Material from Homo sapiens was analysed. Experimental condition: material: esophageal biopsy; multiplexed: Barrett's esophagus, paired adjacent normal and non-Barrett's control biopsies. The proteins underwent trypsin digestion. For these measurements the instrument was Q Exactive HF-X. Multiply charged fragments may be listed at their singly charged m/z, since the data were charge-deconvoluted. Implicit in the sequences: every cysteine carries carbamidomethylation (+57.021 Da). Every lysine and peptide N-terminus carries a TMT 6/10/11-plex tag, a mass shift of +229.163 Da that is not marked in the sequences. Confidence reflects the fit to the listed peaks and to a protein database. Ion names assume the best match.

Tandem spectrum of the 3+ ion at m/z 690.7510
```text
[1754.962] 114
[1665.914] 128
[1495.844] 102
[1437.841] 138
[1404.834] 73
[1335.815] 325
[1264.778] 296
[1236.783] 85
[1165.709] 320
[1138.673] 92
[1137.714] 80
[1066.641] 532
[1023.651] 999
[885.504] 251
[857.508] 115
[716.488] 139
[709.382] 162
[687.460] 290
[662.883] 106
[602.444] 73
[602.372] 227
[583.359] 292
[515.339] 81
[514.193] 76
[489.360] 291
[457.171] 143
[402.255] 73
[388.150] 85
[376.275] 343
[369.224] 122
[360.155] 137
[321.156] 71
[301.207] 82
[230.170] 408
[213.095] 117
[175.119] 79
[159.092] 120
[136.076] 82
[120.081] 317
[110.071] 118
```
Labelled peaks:
m/z 159.092: W immonium
m/z 230.170: intact tag
m/z 301.207: b1
m/z 376.275: y1
m/z 402.255: b2
m/z 489.360: y2
m/z 515.339: b3
m/z 602.372: b4
m/z 602.444: y3
m/z 716.488: y4
m/z 857.508: a6
m/z 885.504: b6
Putative IDs:
1. ATISPWPGTTLNLLK: 0.99
PTMs: only the fixed ones | Elemental formula: C91[13C]8H162N20[15N]2O25 | Backbone bonds with an ion: 9 of 14 | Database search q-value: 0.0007 | Protein: Nitric oxide-associated protein 1 (NOA1, Q8NC60) | Order not shown by the fragments: P5-W6, P7-L11